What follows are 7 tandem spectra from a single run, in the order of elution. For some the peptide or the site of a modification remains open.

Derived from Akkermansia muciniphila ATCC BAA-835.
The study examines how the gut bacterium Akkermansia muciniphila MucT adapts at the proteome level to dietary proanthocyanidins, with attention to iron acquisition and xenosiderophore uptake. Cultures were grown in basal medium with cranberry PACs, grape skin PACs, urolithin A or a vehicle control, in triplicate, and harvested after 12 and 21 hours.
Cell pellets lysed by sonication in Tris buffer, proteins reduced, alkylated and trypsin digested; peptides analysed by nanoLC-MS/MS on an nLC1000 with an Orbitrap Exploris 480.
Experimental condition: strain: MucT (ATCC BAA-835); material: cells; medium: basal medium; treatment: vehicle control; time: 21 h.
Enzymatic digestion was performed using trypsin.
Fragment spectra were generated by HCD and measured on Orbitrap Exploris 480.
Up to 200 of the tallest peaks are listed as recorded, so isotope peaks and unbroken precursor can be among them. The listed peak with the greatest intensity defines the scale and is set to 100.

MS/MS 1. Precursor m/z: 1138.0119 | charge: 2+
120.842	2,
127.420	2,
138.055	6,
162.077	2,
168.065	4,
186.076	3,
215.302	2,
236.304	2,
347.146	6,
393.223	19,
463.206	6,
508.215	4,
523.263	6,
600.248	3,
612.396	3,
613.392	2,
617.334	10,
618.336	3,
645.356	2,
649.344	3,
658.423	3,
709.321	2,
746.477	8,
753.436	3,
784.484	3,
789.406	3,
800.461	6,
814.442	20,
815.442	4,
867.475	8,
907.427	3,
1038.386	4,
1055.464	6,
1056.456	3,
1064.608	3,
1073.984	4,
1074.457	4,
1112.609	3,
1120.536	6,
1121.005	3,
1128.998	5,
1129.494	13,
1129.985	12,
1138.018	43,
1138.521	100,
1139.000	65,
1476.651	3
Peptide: METTHHGEDASPDNPPRQQK [possible]
Labelled peaks:
precursor²⁺ isotope 1138.521
precursor²⁺ 1138.018
precursor-NH3²⁺ 1129.494
y7 867.475
precursor-H2O²⁺ 1128.998
b9 1038.386
y6 753.436
b5 600.248

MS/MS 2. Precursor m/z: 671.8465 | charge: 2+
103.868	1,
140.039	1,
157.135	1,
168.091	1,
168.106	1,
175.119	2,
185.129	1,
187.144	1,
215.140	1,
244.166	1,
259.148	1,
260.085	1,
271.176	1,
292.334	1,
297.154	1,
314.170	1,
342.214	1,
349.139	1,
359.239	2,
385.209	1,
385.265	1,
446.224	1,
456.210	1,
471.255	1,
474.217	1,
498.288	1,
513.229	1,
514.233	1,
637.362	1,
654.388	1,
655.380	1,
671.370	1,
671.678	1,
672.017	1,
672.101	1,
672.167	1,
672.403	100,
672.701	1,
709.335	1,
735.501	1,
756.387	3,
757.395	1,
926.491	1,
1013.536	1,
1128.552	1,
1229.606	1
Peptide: ITDSGIPAQTDPK [confident]
Organism: Akkermansia muciniphila
Labelled peaks:
y7 756.387
internal PAQTD 513.229
y11 1128.552
y7 isotope 757.395
b5 474.217
a2 187.144
y2 244.166
y9 926.491
b5-H2O 456.210
b2 215.140
a5 446.224
y10 1013.536
internal PAQTD isotope 514.233
y12 1229.606
internal PAQ 297.154

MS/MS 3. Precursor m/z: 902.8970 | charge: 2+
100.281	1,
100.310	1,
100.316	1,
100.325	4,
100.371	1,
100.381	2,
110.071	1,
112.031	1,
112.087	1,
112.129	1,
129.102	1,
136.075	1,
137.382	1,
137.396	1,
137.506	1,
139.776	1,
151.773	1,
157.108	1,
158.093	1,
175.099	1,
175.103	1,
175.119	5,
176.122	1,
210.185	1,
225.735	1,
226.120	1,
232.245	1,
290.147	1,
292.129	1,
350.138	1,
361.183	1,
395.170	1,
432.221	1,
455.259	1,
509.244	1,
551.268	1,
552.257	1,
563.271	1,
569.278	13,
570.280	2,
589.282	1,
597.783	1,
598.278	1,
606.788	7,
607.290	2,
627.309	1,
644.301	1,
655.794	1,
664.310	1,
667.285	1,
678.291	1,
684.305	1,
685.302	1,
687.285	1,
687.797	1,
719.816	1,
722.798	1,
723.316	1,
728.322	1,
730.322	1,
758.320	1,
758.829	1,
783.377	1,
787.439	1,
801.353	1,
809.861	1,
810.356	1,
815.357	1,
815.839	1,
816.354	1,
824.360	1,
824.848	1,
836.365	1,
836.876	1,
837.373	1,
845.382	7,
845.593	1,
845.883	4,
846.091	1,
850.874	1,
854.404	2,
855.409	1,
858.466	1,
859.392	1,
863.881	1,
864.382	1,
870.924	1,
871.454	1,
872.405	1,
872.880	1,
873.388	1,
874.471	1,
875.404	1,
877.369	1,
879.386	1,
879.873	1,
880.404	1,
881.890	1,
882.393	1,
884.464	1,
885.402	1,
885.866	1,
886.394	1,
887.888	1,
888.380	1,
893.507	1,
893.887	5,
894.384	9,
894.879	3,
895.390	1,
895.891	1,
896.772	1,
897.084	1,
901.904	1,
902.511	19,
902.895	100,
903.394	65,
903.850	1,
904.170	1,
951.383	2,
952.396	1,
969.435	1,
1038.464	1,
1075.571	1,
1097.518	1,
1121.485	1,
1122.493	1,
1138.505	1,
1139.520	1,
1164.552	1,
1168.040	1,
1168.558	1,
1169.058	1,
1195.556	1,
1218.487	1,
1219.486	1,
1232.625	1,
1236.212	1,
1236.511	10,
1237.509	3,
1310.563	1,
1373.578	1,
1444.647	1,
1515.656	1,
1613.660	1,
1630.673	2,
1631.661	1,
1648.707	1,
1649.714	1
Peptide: DAYQDSRDAVDHAADR [confident]
Organism: Akkermansia muciniphila
Labelled peaks:
precursor²⁺ 902.895
precursor²⁺ isotope 903.394
y5 569.278
b11 1236.511
precursor-NH3²⁺ 894.384
y11²⁺ 606.788
y15²⁺ 845.382
precursor-H2O²⁺ 893.887
y1 175.119
y15²⁺ isotope 845.883
precursor-NH3²⁺ isotope 894.879
b11 isotope 1237.509
y11²⁺ isotope 607.290
b15 1630.673
b8 951.383
y8 854.404
y5 isotope 570.280
b10 1121.485
b7 836.365
y9 969.435
b15²⁺ 815.839
y15-NH3²⁺ 836.876
y6 684.305
y8 isotope 855.409
imm. Y 136.075
y14²⁺ 809.861
b13²⁺ 722.798
b12²⁺ 687.285
y11-H2O²⁺ 597.783
b14²⁺ 758.320
y12²⁺ 664.310
y4 432.221
y15-NH3²⁺ isotope 837.373
b10 isotope 1122.493
y14-NH3²⁺ 801.353
y5-H2O 551.268
y7 783.377
imm. H 110.071
y6-NH3 667.285
b14 1515.656
b11-NH3 1219.486
y2 290.147
y12-NH3 1310.563
y3 361.183
y1-H2O 157.108
b12 1373.578
y10²⁺ 563.271
internal YQ 292.129
y12-NH3²⁺ 655.794
imm. R-NH3 112.087
b15-NH3 1613.660
b11-H2O 1218.487
y1 isotope 176.122
b3 350.138
y5-NH3 552.257
internal DHAA 395.170
y13²⁺ 728.322
y14²⁺ isotope 810.356
y11-NH3 1195.556
y13-NH3²⁺ 719.816
b12-H2O²⁺ 678.291
y1-NH3 158.093

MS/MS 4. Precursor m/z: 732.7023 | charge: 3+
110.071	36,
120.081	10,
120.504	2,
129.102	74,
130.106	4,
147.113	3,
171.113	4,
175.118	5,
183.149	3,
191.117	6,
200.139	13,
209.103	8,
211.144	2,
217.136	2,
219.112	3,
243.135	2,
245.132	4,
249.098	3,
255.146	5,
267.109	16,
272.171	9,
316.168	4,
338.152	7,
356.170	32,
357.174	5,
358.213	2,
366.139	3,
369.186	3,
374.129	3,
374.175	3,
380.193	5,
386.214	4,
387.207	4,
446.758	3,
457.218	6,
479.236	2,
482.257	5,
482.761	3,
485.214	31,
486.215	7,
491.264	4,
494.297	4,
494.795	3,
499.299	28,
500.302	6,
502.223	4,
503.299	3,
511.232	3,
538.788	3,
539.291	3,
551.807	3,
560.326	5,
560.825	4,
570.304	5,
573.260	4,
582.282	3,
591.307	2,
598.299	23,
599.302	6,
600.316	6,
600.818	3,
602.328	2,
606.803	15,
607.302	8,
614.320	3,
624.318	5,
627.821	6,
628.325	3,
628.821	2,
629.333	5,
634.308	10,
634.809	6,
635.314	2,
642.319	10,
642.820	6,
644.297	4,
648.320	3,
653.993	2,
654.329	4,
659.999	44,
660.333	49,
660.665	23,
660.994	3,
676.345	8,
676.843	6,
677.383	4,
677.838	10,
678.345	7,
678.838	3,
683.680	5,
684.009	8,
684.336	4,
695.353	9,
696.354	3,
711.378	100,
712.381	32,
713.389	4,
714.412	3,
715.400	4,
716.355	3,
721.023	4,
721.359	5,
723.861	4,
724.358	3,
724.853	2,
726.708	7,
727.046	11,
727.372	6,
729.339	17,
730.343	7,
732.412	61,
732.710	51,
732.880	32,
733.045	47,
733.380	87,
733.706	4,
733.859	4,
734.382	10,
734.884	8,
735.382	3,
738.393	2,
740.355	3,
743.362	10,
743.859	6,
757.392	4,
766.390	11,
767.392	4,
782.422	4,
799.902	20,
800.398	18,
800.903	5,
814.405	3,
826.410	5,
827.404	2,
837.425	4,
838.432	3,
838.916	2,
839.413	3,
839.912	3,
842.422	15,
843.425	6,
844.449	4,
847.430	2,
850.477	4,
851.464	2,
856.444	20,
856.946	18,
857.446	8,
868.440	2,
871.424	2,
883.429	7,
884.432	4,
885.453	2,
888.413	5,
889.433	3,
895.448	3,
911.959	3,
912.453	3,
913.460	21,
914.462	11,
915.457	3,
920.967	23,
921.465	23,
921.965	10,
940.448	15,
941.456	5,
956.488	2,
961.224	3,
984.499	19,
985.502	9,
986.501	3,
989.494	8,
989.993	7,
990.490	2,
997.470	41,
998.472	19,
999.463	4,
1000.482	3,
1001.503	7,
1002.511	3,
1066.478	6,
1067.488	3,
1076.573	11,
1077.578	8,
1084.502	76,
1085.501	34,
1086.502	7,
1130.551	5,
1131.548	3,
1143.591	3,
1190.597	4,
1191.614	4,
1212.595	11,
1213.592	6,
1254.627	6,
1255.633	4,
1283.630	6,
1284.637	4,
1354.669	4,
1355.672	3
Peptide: FAHEIMLAAKSGGGDPDLNPR [confident]
Organism: Akkermansia muciniphila
Labelled peaks:
y6 711.378
y11 1084.502
y19³⁺ isotope 660.333
y19³⁺ 659.999
y10 997.470
imm. H 110.071
y11 isotope 1085.501
y6 isotope 712.381
b3 356.170
b4 485.214
y4 499.299
y18²⁺ 920.967
y18²⁺ isotope 921.465
b5 598.299
y19³⁺ 2nd isotope 660.665
b8 913.460
y16²⁺ 799.902
y17²⁺ 856.444
b9 984.499
y10 isotope 998.472
y17²⁺ isotope 856.946
y16²⁺ isotope 800.398
b6 729.339
internal HE 267.109
y12²⁺ 606.803
b7 842.422
y9 940.448
internal AK 200.139
b8 isotope 914.462
y12 1212.595
imm. F 120.081
b15²⁺ 743.362
y18²⁺ 2nd isotope 921.965
y13²⁺ 642.319
y14²⁺ 677.838
y2 272.171
b9 isotope 985.502
y12²⁺ isotope 607.302
internal AH 209.103
y20³⁺ isotope 684.009
y17²⁺ 2nd isotope 857.446
y19²⁺ 989.494
b6 isotope 730.343
y8 883.429
y19²⁺ isotope 989.993
b4 isotope 486.215
y11 2nd isotope 1086.502
y14²⁺ isotope 678.345
b11²⁺ 600.316
b15²⁺ isotope 743.859
y4 isotope 500.302
y13 1283.630
y13²⁺ isotope 642.820
a2 191.117
b5 isotope 599.302
b7 isotope 843.425
a4 457.218
y12 isotope 1213.592
y20³⁺ 683.680
b3 isotope 357.174
y16²⁺ 2nd isotope 800.903
internal HEI 380.193
y7 826.410
y9 isotope 941.456
y1 175.118
y2-NH3 255.146
a5 570.304
internal MLA 316.168
y3 386.214
internal MLAA 387.207
internal IM 245.132
y6 2nd isotope 713.389
y13 isotope 1284.637
y14 1354.669
y8 isotope 884.432
y18-H2O²⁺ isotope 912.453
internal HEIM 511.232
y18-H2O²⁺ 911.959
internal HE-H2O 249.098
y5 614.320
y19³⁺ 3rd isotope 660.994
b8-H2O 895.448
y3-NH3 369.186
b2 219.112
y14 isotope 1355.672
b11²⁺ isotope 600.818
b9 2nd isotope 986.501
internal EIM 374.175
b11-H2O²⁺ 591.307
y19²⁺ 2nd isotope 990.490
y17-H2O²⁺ 847.430
internal EI 243.135
internal IM-CO 217.136

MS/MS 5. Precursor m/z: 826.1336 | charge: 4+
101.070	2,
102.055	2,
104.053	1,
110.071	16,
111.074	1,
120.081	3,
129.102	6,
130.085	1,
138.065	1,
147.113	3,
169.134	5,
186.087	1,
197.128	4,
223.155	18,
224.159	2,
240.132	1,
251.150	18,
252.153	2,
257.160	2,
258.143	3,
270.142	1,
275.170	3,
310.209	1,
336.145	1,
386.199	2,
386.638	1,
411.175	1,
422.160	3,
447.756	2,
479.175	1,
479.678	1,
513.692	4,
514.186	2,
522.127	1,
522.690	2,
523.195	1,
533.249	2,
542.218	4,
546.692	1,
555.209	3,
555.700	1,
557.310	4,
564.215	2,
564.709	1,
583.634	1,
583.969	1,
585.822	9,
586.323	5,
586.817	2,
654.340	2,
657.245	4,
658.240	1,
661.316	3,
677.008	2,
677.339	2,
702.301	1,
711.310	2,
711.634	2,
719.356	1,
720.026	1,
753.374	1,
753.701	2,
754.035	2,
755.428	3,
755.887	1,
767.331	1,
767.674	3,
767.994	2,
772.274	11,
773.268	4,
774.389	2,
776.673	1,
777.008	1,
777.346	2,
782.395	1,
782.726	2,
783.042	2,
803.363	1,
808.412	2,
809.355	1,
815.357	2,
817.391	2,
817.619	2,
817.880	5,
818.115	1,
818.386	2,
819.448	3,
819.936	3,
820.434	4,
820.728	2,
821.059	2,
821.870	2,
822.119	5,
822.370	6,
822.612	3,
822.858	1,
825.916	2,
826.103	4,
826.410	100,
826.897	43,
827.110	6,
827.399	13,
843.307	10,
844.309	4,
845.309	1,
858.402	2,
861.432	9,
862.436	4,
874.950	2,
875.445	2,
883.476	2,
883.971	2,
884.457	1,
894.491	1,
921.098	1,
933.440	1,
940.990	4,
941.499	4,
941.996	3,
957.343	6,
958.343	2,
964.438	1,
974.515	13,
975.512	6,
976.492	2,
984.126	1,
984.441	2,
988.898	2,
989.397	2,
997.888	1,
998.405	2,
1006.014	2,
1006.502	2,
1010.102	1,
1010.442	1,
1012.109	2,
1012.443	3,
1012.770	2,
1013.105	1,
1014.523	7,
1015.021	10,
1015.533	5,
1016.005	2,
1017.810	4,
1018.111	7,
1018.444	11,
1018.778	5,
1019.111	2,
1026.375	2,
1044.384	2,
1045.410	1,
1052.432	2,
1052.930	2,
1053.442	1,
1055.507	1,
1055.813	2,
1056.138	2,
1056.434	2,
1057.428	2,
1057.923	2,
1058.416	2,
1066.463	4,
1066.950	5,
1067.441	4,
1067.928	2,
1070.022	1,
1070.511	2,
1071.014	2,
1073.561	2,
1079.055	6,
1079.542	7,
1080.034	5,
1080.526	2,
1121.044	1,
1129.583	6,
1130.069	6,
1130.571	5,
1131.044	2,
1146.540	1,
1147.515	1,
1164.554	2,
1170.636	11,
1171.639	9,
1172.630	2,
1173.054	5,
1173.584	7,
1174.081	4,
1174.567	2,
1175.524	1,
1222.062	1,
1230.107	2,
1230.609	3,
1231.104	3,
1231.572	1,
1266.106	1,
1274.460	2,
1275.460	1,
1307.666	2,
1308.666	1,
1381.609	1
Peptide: HICGMDDANSTEFDQKTTHPVISLQEEQK [confident]
Organism: Akkermansia muciniphila
Labelled peaks:
a2 223.155
b2 251.150
imm. H 110.071
y8 974.515
y10 1170.636
b7 772.274
b8 843.307
y17²⁺ isotope 1015.021
y10²⁺ 585.822
y7 861.432
y10 isotope 1171.639
y17²⁺ 1014.523
y1-H2O 129.102
precursor-NH3⁴⁺ 2nd isotope 822.370
y19²⁺ 1129.583
y8 isotope 975.512
y18²⁺ 1079.055
b9 957.343
precursor-NH3⁴⁺ isotope 822.119
internal PV-CO 169.134
y10²⁺ isotope 586.323
y16²⁺ isotope 941.499
internal PV 197.128
y7 isotope 862.436
b8 isotope 844.309
b5 542.218
y27³⁺ 1017.810
b6 657.245
b10-H2O²⁺ 513.692
b19²⁺ 1066.463
y16²⁺ 940.990
y5 661.316
y1 147.113
y14²⁺ 819.448
y21²⁺ isotope 1230.609
y2 275.170
b8²⁺ 422.160
imm. F 120.081
y16²⁺ 2nd isotope 941.996
y21²⁺ 2nd isotope 1231.104
y2-NH3 258.143
y20³⁺ isotope 782.726
y21²⁺ 1230.107
imm. E 102.055
b10 1044.384
y15²⁺ isotope 883.971
y15²⁺ 883.476
b2 isotope 252.153
y2-H2O 257.160
precursor-NH3⁴⁺ 821.870
a2 isotope 224.159
b9 isotope 958.343
b11-H2O²⁺ 564.215
y19³⁺ isotope 753.701
y15-NH3²⁺ 874.950
y11²⁺ 654.340
y6 774.389
y15-NH3²⁺ isotope 875.445
y4 533.249
b10-H2O 1026.375
y19³⁺ 2nd isotope 754.035
b18-H2O²⁺ 988.898
imm. Q 101.070
b12 1274.460
b10²⁺ 522.690
y20-NH3²⁺ 1164.554
b21³⁺ 2nd isotope 777.346
b19³⁺ 711.310
b10-NH3²⁺ 514.186
b18-H2O²⁺ isotope 989.397
y17-NH3²⁺ 1006.014
y3-H2O 386.199
b9²⁺ 479.175
b8 2nd isotope 845.309
y18-H2O²⁺ 1070.022
y1-NH3 130.085
internal AN 186.087
y19-NH3²⁺ 1121.044
y28³⁺ 1055.507
b21³⁺ 776.673
b21³⁺ isotope 777.008
y25³⁺ 964.438
b10²⁺ isotope 523.195
y19³⁺ 753.374
b11-NH3²⁺ 564.709
b3-H2O 336.145
y20³⁺ 782.395
b4 411.175
imm. H isotope 111.074
b7²⁺ 386.638
b12 isotope 1275.460
imm. M 104.053
b9²⁺ isotope 479.678

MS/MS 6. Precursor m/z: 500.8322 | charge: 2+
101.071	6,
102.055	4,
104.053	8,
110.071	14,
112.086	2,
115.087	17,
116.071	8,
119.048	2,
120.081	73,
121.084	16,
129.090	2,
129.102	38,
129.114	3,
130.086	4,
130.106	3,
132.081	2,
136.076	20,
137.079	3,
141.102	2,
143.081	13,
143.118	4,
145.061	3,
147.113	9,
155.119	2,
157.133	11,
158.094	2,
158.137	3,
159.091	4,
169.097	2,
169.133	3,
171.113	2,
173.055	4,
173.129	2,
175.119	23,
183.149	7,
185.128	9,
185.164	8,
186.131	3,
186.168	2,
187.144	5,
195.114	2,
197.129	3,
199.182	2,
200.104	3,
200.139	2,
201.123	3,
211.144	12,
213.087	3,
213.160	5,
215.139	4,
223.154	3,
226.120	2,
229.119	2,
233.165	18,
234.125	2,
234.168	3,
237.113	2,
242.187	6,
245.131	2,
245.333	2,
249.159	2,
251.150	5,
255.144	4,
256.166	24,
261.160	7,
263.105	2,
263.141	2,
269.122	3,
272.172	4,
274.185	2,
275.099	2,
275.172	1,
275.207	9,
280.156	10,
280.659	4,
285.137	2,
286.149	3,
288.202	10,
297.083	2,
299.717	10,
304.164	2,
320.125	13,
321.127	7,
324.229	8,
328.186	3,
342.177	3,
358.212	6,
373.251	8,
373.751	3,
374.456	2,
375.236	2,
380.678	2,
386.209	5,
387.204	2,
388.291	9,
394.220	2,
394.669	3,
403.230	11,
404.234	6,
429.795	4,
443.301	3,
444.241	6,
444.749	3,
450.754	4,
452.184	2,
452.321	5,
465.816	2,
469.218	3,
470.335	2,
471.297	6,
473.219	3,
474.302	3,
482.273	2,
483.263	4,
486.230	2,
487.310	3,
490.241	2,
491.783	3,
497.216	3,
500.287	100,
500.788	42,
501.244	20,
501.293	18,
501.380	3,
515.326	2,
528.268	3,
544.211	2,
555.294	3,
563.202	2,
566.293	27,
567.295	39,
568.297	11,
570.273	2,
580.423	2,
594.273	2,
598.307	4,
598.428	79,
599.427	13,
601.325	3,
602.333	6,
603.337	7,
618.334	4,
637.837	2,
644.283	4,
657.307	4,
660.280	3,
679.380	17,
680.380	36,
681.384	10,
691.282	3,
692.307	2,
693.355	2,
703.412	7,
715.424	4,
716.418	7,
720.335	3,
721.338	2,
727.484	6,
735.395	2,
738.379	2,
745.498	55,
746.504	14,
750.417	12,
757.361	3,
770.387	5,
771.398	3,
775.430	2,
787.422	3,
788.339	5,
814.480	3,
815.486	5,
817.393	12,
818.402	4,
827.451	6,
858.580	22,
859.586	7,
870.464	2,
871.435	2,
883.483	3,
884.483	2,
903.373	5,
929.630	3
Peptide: AAIFPLLKK [confident]
Organism: Akkermansia muciniphila
Labelled peaks:
y5 598.428
imm. F 120.081
y6 745.498
y1-H2O 129.102
b3 256.166
y7 858.580
a2 115.087
imm. F isotope 121.084
y6 isotope 746.504
b2 143.081
y5 isotope 599.427
b4 403.230
y5²⁺ 299.717
y3 388.291
y2 275.207
y1 147.113
internal PLL 324.229
y6²⁺ 373.251
y7 isotope 859.586
b4 isotope 404.234
internal IFPL 471.297
internal IFP 358.212
internal PLLK 452.321
y7²⁺ 429.795
y1-NH3 130.086
y6²⁺ isotope 373.751
y1-H2O isotope 130.106
a4 375.236
b5-H2O 482.273

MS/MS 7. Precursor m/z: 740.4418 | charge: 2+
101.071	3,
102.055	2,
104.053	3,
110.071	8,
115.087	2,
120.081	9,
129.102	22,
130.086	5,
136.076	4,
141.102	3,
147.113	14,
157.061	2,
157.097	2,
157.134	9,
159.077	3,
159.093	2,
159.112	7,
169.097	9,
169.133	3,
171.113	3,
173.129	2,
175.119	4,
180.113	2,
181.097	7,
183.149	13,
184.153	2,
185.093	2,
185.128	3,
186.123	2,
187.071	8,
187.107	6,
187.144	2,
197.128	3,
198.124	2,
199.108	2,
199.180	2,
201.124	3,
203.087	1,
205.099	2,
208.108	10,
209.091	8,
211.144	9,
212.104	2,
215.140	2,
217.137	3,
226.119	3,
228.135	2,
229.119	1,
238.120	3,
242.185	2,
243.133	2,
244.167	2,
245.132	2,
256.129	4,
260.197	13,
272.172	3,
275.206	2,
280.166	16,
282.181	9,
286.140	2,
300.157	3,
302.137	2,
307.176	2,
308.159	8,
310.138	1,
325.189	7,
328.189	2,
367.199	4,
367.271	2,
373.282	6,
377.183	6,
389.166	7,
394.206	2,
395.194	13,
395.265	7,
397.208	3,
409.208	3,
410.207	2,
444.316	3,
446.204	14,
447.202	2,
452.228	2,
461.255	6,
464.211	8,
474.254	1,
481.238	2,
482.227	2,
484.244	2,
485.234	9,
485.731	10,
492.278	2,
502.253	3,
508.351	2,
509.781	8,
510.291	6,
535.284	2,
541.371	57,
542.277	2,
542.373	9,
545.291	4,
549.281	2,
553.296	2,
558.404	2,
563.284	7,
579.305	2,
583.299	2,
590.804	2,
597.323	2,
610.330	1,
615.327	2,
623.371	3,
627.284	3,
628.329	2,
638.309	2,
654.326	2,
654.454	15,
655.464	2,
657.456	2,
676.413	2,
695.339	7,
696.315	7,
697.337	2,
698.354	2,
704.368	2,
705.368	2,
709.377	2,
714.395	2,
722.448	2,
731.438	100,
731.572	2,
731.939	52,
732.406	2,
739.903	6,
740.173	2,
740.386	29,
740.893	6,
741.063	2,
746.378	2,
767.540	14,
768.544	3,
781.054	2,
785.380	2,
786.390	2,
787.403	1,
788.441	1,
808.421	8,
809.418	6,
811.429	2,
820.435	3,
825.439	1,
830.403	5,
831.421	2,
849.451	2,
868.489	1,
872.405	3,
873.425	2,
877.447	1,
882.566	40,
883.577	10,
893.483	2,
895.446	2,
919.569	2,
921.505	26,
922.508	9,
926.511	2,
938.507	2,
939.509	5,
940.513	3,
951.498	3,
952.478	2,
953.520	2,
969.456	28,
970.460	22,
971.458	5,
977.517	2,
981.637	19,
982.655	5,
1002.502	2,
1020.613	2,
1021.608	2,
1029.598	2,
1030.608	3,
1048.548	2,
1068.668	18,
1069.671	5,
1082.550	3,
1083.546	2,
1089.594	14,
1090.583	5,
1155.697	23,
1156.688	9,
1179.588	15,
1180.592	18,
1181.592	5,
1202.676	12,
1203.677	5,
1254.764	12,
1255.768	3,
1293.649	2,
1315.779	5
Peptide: QPVSSVDLLPALLK [confident]
Organism: Akkermansia muciniphila
Labelled peaks:
precursor-H2O²⁺ 731.438
y5 541.371
precursor-H2O²⁺ isotope 731.939
y8 882.566
b9-H2O 921.505
y11 1155.697
y1-H2O 129.102
y9 981.637
y10 1068.668
y6 654.454
y7 767.540
y1 147.113
b11-H2O 1089.594
y2 260.197
internal LP-CO 183.149
b4-NH3 395.194
y12 1254.764
b12-H2O 1202.676
b2-H2O 208.108
internal PA 169.097
internal LPA 282.181
internal LP 211.144
b9-H2O isotope 922.508
y5 isotope 542.373
internal AL-CO 157.134
b3-NH3 308.159
b8-H2O 808.421
b2-NH3 209.091
internal LLPA 395.265
internal VS-CO 159.112
internal SSVD 389.166
b3 325.189
b7-H2O 695.339
b7-NH3 696.315
b8-H2O isotope 809.418
internal VS 187.107
y3 373.282
b11-NH3 1090.583
b9 939.509
y1-NH3 130.086
y10 isotope 1069.671
b12-H2O isotope 1203.677
a1 101.071
internal AL 185.128
y12 isotope 1255.768
y7 isotope 768.544
internal DL-CO 201.124
internal PV 197.128
b2 226.119
b9 isotope 940.513
internal PV-CO 169.133
y4 444.316
internal PA-CO 141.102
b3-H2O 307.176
y2-H2O 242.185
internal LP-CO isotope 184.153
a2 198.124
b5-H2O 481.238
b4-H2O 394.206
y13²⁺ 676.413
b5-NH3 482.227
internal SVD 302.137
internal VDL 328.189
internal DL 229.119
Probable second peptide in the scan: GEIPLPSFWGGYR (2+, m/z 739.87): y1 175.119, b2 187.071, b3 300.157, b4 397.208, y4 452.228, b5 510.291, y5 638.309, y7 872.405, y8 969.456, y10 1179.588